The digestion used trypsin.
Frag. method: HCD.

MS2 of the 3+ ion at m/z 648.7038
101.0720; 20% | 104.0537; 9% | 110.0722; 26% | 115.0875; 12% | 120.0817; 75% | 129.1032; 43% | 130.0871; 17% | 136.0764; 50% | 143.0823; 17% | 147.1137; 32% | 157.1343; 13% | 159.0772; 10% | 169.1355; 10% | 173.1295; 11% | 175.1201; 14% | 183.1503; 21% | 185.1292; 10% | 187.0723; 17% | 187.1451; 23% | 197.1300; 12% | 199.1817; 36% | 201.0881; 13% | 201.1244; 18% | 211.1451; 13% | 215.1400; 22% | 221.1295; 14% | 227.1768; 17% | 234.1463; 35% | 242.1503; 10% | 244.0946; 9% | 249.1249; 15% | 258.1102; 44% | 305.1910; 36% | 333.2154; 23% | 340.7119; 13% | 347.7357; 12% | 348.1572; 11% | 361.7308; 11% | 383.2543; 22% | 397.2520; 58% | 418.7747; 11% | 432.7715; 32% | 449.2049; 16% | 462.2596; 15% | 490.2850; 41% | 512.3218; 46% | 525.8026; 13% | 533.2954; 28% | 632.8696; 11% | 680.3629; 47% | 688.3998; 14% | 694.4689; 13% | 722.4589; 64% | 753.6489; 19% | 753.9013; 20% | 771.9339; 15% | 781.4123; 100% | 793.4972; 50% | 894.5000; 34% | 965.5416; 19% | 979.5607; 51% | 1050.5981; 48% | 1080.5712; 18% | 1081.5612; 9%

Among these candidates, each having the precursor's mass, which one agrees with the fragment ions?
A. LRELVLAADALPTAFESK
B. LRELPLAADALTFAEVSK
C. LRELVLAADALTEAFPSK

Answer: B
Matched b and y ions stand at 3 for A, 22 for B and 3 for C.

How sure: near certain, 99%
Peak labels: 147.1137: y1, 234.1463: y2, 333.2154: y3, 462.2596: y4, 533.2954: y5, 680.3629: y6, 781.4123: y7, 894.5000: y8, 965.5416: y9, 1080.5712: y10, 512.3218: b4, 305.1910: b5^2+, 722.4589: b6, 361.7308: b6^2+, 793.4972: b7, 397.2520: b7^2+, 432.7715: b8^2+, 979.5607: b9, 490.2850: b9^2+, 1050.5981: b10, 525.8026: b10^2+, 632.8696: b12^2+, 129.1032: y1-H2O, 130.0871: y1-NH3, 694.4689: a6, 115.0875: internal-AA-CO, 143.0823: internal-AA, 157.1343: internal-LA-CO, 159.0772: internal-AD-CO, 183.1503: internal-LP-CO, 185.1292: internal-LA, 187.0723: internal-AD, 187.1451: internal-LT-CO, 197.1300: internal-LT-H2O, 201.0881: internal-AE, 211.1451: internal-LP, 215.1400: internal-LT, 221.1295: internal-TF-CO, 249.1249: internal-TF, 258.1102: internal-AAD, 348.1572: internal-FAE, 449.2049: internal-TFAE, 120.0817: immonium F